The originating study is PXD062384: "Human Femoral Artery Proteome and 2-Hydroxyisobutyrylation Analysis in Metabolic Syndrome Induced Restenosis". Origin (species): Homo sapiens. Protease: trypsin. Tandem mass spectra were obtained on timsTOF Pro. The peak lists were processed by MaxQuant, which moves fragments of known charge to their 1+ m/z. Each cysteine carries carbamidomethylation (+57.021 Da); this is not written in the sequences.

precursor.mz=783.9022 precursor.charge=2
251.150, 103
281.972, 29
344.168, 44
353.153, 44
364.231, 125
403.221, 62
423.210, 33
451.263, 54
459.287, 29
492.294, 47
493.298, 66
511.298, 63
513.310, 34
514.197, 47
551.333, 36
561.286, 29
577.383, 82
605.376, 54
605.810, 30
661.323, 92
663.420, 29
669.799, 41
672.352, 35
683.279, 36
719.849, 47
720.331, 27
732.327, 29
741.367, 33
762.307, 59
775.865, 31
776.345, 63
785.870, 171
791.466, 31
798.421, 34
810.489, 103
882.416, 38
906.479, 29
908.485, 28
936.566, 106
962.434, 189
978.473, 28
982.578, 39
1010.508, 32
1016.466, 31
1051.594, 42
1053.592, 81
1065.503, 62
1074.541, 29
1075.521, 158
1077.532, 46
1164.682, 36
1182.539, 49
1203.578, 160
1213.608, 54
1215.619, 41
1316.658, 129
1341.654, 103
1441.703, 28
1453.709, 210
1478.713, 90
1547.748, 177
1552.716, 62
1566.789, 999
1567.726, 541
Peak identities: 661.323 is y6 | 776.345 is y7 | 962.434 is y8 | 1075.521 is y9 | 1203.578 is y10 | 1316.658 is y11 | 1453.709 is y12 | 251.150 is b2 | 364.231 is b3 | 492.294 is b4 | 605.376 is b5 | 791.466 is b6 | 906.479 is b7 | 577.383 is a5 | 1566.789 is parent
Best hit: IHLQLWDTAGQER, confident, 99%
Modifications: none
Molecular formula: C69H107N21O21
Monoisotopic mass: 1565.7950 Da
Precursor mass error: -3.3 ppm
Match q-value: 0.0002
Species: Homo sapiens
Precursor neutral mass: 1565.790 Da